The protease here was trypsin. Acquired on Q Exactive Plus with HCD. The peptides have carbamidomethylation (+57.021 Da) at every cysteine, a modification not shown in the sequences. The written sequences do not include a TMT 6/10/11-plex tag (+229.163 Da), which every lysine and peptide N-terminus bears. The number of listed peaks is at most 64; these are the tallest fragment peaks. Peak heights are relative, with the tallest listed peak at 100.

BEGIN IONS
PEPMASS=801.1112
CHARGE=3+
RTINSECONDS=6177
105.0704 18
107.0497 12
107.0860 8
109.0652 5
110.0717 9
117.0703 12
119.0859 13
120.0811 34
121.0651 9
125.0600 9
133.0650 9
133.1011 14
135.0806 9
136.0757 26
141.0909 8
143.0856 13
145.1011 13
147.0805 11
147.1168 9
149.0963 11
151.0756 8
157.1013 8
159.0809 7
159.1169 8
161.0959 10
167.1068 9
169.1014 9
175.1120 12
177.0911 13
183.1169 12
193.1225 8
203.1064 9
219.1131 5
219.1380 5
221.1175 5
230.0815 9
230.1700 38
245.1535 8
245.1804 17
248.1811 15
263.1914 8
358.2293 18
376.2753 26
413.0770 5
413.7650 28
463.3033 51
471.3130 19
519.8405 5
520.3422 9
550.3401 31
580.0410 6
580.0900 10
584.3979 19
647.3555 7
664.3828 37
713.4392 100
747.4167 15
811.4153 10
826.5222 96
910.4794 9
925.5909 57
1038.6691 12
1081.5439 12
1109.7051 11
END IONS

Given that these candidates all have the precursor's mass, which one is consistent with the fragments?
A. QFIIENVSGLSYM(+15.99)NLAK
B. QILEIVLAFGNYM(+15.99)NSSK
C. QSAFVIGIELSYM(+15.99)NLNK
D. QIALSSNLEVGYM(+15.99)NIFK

Answer: B
b and y ions matched to peaks: 2 for A, 13 for B, 2 for C and 3 for D.

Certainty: 0.99
Fragment ions:
| m/z | ion |
|---|---|
| 120.0811 | imm F |
| 136.0757 | imm Y |
| 219.1131 | int(AF) |
| 230.1700 | tag ion |
| 358.2293 | b1 |
| 376.2753 | y1 |
| 463.3033 | y2 |
| 471.3130 | b2 |
| 550.3401 | y3 |
| 584.3979 | b3 |
| 647.3555 | y4-17 |
| 664.3828 | y4 |
| 713.4392 | b4 |
| 747.4167 | y5-64 |
| 811.4153 | y5 |
| 826.5222 | b5 |
| 910.4794 | y6-64 |
| 925.5909 | b6 |
| 1038.6691 | b7 |
| 1081.5439 | y8-64 |
| 1109.7051 | b8 |